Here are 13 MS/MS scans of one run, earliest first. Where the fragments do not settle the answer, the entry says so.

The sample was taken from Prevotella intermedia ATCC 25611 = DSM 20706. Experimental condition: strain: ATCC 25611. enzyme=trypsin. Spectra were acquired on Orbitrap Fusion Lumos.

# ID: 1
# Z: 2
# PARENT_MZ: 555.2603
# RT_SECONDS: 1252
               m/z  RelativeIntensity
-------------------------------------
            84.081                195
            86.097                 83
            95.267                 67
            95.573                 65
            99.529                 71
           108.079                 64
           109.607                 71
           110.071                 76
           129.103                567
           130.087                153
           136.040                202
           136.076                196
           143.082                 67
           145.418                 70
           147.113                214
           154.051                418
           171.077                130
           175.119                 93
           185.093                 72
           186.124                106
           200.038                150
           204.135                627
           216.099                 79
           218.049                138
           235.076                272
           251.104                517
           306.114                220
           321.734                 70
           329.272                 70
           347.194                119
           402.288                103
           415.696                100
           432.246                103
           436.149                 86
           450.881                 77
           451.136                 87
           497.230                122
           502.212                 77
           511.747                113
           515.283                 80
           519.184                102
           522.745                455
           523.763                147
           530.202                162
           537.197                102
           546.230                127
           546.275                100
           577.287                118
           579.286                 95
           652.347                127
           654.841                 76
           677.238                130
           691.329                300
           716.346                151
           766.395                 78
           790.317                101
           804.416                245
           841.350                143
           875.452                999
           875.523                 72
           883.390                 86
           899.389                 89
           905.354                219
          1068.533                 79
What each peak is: imm(K-NH3) = 84.081; imm(L/I) = 86.097; y1-H2O = 129.103; y1-NH3 = 130.087; y1 = 147.113; b2-CH4SO = 171.077; b2 = 235.076; b3 = 306.114; y3 = 347.194; y9 2+ = 511.747; y5 = 577.287; y6 = 691.329; y7 = 804.416; y8 = 875.452
Sequence: SM(+15.99)ALNTEAEK, probability 0.99
Observed mass: 1108.506 Da
Likely co-fragmented peptide: DYNHM(+15.99)LDGK, 2+, precursor 554.74. Ions: y2 = 204.135; y4 = 432.246; b4 = 530.202; y5 = 579.286; b5 = 677.238; y6 = 716.346; b7 = 905.354

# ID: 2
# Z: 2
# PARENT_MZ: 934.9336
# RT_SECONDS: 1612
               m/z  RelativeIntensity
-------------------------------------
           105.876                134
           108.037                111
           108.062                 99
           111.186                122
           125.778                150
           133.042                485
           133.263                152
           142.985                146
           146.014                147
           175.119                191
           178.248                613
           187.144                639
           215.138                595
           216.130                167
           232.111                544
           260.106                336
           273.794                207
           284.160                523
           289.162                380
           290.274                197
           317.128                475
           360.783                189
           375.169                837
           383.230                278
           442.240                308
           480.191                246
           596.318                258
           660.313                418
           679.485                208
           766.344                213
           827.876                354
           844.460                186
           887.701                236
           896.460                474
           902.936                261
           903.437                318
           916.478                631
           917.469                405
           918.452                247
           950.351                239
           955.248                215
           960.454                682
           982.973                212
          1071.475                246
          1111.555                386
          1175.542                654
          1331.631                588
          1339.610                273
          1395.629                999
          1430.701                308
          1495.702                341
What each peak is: imm(C(cam)) = 133.042; a2 = 187.144; b2 = 215.138; internal C(+57.02)VG = 317.128; b3 = 375.169; y4 = 442.240; internal C(+57.02)VGY = 480.191; y6-CH4SO = 596.318; y6 = 660.313; y16 2+ = 827.876; y10-CH4SO = 896.460; parent-CH4SO 2+ = 902.936; y9 = 903.437; y10 = 960.454; y12-CH4SO = 1111.555; y12 = 1175.542; y14-CH4SO = 1331.631; y14 = 1395.629; y15-CH4SO = 1430.701
Sequence: TIC(+57.02)VGYSQGGSVAM(+15.99)ASHK, probability 0.90
Observed mass: 1867.853 Da

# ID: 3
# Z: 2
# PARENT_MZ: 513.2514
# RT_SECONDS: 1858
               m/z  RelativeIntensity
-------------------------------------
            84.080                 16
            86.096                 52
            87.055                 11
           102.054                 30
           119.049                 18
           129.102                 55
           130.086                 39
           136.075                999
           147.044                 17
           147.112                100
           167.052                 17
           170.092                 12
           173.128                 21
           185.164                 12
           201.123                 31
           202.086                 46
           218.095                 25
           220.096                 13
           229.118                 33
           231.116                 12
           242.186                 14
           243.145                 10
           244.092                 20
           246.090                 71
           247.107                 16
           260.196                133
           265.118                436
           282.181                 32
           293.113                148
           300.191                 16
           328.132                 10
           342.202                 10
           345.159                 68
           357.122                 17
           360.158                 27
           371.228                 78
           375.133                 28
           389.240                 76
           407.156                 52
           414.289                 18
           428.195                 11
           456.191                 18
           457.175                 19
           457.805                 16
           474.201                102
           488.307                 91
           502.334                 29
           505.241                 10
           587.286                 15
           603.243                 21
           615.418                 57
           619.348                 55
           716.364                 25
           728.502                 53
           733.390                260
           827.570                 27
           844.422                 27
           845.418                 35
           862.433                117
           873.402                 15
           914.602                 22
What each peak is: imm(K-NH3) = 84.080; imm(L/I) = 86.096; imm(N) = 87.055; imm(E) = 102.054; y1-H2O = 129.102; y1-NH3 = 130.086; imm(Y) = 136.075; y1 = 147.112; internal VE-CO = 201.123; internal NM-CO = 218.095; internal VE = 229.118; internal MV = 231.116; y2-H2O = 242.186; internal EN = 244.092; internal NM = 246.090; y2 = 260.196; a2 = 265.118; b2 = 293.113; internal VEI = 342.202; internal NMV = 345.159; internal ENM-H2O = 357.122; internal MVE = 360.158; y3-H2O = 371.228; internal ENM = 375.133; y3 = 389.240; b3 = 407.156; internal ENMV = 474.201; y4 = 488.307; y5 = 619.348; y6-NH3 = 716.364; y6 = 733.390; y7-H2O = 844.422; y7 = 862.433
Sequence: YENMVEIK, probability 0.99
Observed mass: 1024.488 Da

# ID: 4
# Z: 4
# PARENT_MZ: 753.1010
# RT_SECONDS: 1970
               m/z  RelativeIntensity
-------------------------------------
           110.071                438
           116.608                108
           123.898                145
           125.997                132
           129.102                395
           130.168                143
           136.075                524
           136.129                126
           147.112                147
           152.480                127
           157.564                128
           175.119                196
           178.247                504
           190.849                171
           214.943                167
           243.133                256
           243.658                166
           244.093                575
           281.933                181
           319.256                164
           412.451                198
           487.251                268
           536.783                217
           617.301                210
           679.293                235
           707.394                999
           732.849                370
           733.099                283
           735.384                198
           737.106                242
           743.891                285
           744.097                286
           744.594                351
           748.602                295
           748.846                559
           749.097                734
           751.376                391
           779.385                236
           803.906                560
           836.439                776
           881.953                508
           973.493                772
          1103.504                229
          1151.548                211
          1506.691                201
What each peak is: imm(H) = 110.071; imm(Y) = 136.075; y1 = 175.119; y8 2+ = 487.251; y9 2+ = 536.783; y6 = 707.394; parent-H2O 4+ = 748.602; parent-NH3 4+ = 748.846; parent-NH3 4+ 13C = 749.097; y21 3+ = 751.376; y14 2+ = 803.906; y7 = 836.439; y16 2+ = 881.953; y8 = 973.493
Sequence: EGYNFM(+15.99)HGTGHGVGSYLNVHEGPHQIR, probability 0.90
Observed mass: 3008.375 Da

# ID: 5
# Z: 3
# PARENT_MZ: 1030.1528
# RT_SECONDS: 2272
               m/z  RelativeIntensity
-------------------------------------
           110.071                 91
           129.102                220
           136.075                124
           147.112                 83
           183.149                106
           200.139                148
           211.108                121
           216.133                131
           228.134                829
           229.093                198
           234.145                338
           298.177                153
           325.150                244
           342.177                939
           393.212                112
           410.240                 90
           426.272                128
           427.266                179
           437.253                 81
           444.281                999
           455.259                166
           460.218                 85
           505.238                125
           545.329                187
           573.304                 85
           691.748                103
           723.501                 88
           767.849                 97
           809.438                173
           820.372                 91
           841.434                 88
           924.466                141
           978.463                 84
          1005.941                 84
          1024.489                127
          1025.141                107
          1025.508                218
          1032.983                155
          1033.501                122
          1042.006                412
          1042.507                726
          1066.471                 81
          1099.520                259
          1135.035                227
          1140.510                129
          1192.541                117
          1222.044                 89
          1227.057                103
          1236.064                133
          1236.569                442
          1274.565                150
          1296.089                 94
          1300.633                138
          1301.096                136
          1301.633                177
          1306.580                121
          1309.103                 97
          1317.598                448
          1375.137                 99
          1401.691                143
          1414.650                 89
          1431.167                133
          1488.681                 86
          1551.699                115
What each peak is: imm(H) = 110.071; y1-H2O = 129.102; imm(Y) = 136.075; y1 = 147.112; a2 = 200.139; b2-NH3 = 211.108; y2-H2O = 216.133; b2 = 228.134; internal NN = 229.093; y2 = 234.145; internal PLS = 298.177; b3-NH3 = 325.150; b3 = 342.177; y4-H2O = 426.272; a4 = 427.266; b4-H2O = 437.253; y4 = 444.281; b4 = 455.259; internal NNLY = 505.238; y5 = 545.329; y7 = 809.438; y8 = 924.466; parent-NH3 3+ = 1024.489; y9 = 1025.508; y18-NH3 2+ = 1033.501; y18 2+ = 1042.006; y18 2+ 13C = 1042.507; y19 2+ = 1099.520; y20 2+ = 1135.035; b20 2+ = 1140.510; y21 2+ = 1192.541; b21 2+ = 1222.044; y22-H2O 2+ = 1227.057; y22 2+ = 1236.064; y11 = 1300.633; y11 13C = 1301.633; y23 2+ = 1317.598; y12 = 1401.691; y25 2+ = 1431.167
Sequence: LNNLYSDADTRGTEHTFQTDYTTPLSK, probability 0.99
Protein's organism: Prevotella intermedia
Observed mass: 3087.437 Da

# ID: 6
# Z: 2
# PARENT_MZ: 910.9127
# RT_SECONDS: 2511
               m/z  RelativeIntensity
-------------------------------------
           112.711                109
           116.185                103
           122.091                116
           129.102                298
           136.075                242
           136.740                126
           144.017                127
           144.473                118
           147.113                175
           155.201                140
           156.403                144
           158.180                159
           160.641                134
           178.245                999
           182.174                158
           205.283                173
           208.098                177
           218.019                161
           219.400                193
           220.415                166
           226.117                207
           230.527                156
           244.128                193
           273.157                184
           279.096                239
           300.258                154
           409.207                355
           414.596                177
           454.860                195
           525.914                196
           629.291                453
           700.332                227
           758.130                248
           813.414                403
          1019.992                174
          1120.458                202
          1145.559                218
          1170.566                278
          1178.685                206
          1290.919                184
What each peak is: y1-H2O = 129.102; imm(Y) = 136.075; y1 = 147.113; y2-H2O = 244.128; b2 = 279.096; y3 = 409.207; y5 = 629.291; y6 = 700.332; y7 = 813.414; y10 = 1170.566
Sequence: YDEDKDELIAGYFDK, probability 0.99
Observed mass: 1819.811 Da

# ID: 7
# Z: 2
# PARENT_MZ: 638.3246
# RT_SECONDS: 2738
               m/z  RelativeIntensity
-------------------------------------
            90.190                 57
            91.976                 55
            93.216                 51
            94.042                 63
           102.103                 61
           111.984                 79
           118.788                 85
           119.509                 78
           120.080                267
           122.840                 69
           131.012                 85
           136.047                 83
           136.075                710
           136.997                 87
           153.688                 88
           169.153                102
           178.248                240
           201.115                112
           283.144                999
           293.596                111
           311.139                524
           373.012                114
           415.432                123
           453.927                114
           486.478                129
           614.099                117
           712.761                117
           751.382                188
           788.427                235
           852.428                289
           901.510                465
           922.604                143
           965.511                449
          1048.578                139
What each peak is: imm(F) = 120.080; imm(Y) = 136.075; a2 = 283.144; b2 = 311.139; y6 = 751.382; y7-CH4SO = 788.427; y7 = 852.428; y8-CH4SO = 901.510; y8 = 965.511; y9-CH4SO = 1048.578
Sequence: YFLTTGM(+15.99)WLK, probability 0.90
Observed mass: 1274.635 Da

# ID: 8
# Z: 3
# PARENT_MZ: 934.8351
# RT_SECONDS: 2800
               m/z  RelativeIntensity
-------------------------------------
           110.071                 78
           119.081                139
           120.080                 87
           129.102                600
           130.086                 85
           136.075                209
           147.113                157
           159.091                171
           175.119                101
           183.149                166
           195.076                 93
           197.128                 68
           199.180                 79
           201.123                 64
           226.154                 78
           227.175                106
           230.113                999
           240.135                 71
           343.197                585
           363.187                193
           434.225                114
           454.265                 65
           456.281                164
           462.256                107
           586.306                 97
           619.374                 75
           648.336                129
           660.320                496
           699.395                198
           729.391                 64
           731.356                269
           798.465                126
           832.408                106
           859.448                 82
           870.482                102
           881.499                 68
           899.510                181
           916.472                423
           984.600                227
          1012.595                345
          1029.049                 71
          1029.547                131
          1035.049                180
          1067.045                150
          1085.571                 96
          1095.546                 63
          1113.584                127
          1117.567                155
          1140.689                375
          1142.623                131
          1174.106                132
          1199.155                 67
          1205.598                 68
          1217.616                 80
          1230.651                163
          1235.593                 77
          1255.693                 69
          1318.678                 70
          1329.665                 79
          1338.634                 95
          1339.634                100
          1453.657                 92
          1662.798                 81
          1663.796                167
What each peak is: imm(F) = 120.080; y1-H2O = 129.102; y1-NH3 = 130.086; y1 = 147.113; internal II-CO = 199.180; internal PK = 226.154; internal II = 227.175; b2 = 230.113; b3 = 343.197; y4 = 434.225; internal PKLD = 454.265; b4 = 456.281; y6 = 660.320; internal PKLDQF = 729.391; y7 = 731.356; y8 = 859.448; y9 = 916.472; y10 = 1029.547; y19-CH4SO 2+ = 1035.049; y19 2+ = 1067.045; y20-CH4SO 2+ = 1085.571; y20 2+ = 1117.567; y21 2+ = 1174.106; y22 2+ = 1230.651; y15-NH3 = 1662.798
Sequence: TQIIITPKLDQFM(+15.99)DLIGKAPESAEK, probability 0.98
Observed mass: 2801.483 Da

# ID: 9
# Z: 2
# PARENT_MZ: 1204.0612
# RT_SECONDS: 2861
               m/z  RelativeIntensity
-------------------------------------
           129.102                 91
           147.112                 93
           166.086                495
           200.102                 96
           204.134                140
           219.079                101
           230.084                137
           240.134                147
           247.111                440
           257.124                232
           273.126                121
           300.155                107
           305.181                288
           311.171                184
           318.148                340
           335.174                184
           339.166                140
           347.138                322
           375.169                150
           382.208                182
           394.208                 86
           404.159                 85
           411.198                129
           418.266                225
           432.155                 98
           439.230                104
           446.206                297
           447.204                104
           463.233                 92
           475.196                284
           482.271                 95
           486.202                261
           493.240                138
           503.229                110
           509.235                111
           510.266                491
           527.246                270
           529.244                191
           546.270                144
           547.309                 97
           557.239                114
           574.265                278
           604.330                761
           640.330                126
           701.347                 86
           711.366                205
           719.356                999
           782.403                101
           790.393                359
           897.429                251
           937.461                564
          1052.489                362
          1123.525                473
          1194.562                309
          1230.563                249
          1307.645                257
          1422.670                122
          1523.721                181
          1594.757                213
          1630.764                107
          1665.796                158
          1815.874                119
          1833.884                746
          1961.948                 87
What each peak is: y1-H2O = 129.102; y1 = 147.112; y13 = 1630.764
Sequence: VNSGGGSAFASEQMWHQIMELK, probability 0.60
Observed mass: 2406.108 Da

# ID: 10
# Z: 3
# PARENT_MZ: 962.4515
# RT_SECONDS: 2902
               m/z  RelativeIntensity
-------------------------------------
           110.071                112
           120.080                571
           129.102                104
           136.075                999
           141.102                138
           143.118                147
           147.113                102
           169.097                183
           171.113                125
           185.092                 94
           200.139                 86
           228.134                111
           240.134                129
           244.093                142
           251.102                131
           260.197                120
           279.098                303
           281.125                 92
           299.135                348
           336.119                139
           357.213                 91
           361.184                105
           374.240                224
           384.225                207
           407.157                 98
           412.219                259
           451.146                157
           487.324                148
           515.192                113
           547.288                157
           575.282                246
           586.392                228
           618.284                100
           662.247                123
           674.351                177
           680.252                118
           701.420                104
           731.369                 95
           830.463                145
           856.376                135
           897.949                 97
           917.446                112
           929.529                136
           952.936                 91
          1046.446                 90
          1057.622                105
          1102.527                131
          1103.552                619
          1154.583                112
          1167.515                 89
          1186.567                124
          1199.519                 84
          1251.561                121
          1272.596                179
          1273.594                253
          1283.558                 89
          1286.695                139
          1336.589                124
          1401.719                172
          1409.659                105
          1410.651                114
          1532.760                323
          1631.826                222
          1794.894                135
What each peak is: y1-H2O = 129.102; imm(Y) = 136.075; y1 = 147.113; internal PS = 185.092; internal NL-CO = 200.139; internal NL = 228.134; internal DQ = 244.093; internal DY-CO = 251.102; y2 = 260.197; internal DY = 279.098; internal PSN-H2O = 281.125; internal PSN = 299.135; b3 = 336.119; y3-NH3 = 357.213; y3 = 374.240; internal YDQ = 407.157; internal PSNL = 412.219; b4 = 451.146; y4 = 487.324; internal PSNLY = 575.282; y5 = 586.392; b6-H2O = 662.247; internal PSNLYV = 674.351; b6 = 680.252; y6 = 701.420; y7 = 830.463; y15 2+ = 897.949; y8 = 929.529; y9 = 1057.622; y19 2+ = 1103.552; y11 = 1286.695; y12 = 1401.719; y13 = 1532.760; y14 = 1631.826; y15 = 1794.894
Sequence: GDYDQTPSNLYVMDNDKVEDVLNIK, probability 0.99
Observed mass: 2884.333 Da

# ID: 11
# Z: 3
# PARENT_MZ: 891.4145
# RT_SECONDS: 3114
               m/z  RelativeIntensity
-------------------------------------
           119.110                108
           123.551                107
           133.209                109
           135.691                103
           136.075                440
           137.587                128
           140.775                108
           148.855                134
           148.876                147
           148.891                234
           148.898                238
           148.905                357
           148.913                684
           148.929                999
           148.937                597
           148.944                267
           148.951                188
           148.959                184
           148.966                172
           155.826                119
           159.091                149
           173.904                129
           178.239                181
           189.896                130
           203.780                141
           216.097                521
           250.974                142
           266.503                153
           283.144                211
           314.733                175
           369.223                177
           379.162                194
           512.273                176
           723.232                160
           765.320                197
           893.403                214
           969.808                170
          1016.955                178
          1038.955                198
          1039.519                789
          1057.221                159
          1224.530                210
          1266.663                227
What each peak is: imm(Y) = 136.075; b2 = 216.097; b3 = 379.162; internal PFNYQD = 765.320; y8 = 1039.519; y10 = 1266.663
Sequence: SQYFYIDNDM(+15.99)INIPFNYQDKK, probability 0.60
Observed mass: 2671.222 Da

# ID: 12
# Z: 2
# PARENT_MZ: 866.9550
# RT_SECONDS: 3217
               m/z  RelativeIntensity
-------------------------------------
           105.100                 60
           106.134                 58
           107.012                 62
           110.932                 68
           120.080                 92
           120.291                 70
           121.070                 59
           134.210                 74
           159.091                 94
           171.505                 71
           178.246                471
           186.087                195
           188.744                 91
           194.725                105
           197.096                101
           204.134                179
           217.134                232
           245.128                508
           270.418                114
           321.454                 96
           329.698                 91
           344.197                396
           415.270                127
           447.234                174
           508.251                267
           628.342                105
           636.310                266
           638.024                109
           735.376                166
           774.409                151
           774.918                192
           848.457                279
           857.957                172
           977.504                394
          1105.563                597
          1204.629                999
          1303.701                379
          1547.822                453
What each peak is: imm(F) = 120.080; b2 = 186.087; internal PF-CO = 217.134; internal PF = 245.128; internal PFV = 344.197; y4 = 508.251; b6 = 628.342; y5 = 636.310; y6 = 735.376; y13 2+ = 774.409; y7 = 848.457; y8 = 977.504; y9 = 1105.563; y10 = 1204.629; y11 = 1303.701; y13 = 1547.822
Sequence: GQPFVVQELVQGFER, probability 0.99
Observed mass: 1731.895 Da

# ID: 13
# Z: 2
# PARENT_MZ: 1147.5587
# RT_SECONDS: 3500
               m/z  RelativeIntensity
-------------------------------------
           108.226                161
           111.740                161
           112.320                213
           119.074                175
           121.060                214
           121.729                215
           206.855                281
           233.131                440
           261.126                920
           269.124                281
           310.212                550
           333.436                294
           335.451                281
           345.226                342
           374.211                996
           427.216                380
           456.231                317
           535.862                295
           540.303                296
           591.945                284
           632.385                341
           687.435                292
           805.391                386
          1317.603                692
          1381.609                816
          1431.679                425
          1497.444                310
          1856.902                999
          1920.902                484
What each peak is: a2 = 233.131; b2 = 261.126; b3-CH4SO = 310.212; y3 = 345.226; b3 = 374.211; internal LPDT = 427.216; internal PDTLI = 540.303; y13-CH4SO = 1317.603; y13 = 1381.609; y18-CH4SO = 1856.902; y18 = 1920.902
Sequence: M(+15.99)LLPDTLIGADISEGM(+15.99)MEIGR, probability 0.35; else M(+15.99)LLPDTLIGADISEGMM(+15.99)EIGR, probability 0.25
Positional isomers that this scan does not fully resolve.
Observed mass: 2293.103 Da